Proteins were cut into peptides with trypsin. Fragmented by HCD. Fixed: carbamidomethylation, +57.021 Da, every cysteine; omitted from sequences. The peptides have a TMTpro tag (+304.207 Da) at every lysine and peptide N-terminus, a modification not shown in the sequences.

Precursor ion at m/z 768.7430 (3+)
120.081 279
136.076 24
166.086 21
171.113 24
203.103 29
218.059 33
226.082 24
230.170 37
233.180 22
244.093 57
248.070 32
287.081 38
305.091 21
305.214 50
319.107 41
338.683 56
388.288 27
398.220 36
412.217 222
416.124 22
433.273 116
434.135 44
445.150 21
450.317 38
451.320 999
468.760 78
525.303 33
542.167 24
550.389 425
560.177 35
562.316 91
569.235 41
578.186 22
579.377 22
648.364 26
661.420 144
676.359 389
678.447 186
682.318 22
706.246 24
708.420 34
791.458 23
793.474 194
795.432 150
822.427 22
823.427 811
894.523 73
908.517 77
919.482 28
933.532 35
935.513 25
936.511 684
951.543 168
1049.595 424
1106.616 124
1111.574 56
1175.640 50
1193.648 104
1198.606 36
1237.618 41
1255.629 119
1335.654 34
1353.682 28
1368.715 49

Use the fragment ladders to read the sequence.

The precursor, m/z 768.7430 with charge state 3+, has neutral mass 2303.207 Da.

Stepping through the y ions from the C-terminus, beginning from water plus a proton (19.018):
y1 451.320: +432.302 = K(+304.21)
y2 550.389: +99.069 = V
y3 678.447: +128.058 = Q
y4 793.474: +115.027 = D
y5 894.523: +101.049 = T
y6 951.543: +57.020 = G
y7 1111.574: +160.031 = C(+57.02)
y8 1198.606: +87.032 = S
y9 1255.629: +57.023 = G
y10 1368.715: +113.086 = L/I
Difference between MH+ and the last y ion: 935.50 = an unread stretch

Reading from the N-terminal end, the b series starts at a proton (1.007):
b1 433.273: +432.266 = Q with the terminal +304.21
b2 562.316: +129.043 = E
b3 676.359: +114.043 = N
b4 823.427: +147.068 = F
b5 936.511: +113.084 = L/I
b6 1049.595: +113.084 = L/I
b7 1106.616: +57.021 = G
b8 1193.648: +87.032 = S
b9 1353.682: +160.034 = C(+57.02)

Peptide match QENFILGSCGTDQVK; calc. mass 2303.208 Da. The steps do not tell L from I, so the letters chosen there are not shown by the ladders.

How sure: 99%
Labelled peaks: 120.081: imm F, 171.113: LG internal, 218.059: CG internal, 226.082: EN-18 internal, 244.093: EN internal, 248.070: SC internal, 287.081: GSC-18 internal, 305.091: GSC internal, 305.214: tag ion, 319.107: CGT internal, 433.273: b1, 434.135: CGTD internal, 451.320: y1, 550.389: y2, 562.316: b2, 648.364: a3, 661.420: y3-17, 676.359: b3, 678.447: y3, 793.474: y4, 795.432: a4, 823.427: b4, 894.523: y5, 908.517: a5, 919.482: b5-17, 933.532: y6-18, 936.511: b5, 951.543: y6, 1049.595: b6, 1106.616: b7, 1111.574: y7, 1175.640: b8-18, 1193.648: b8, 1198.606: y8, 1237.618: y9-18, 1255.629: y9, 1353.682: b9, 1368.715: y10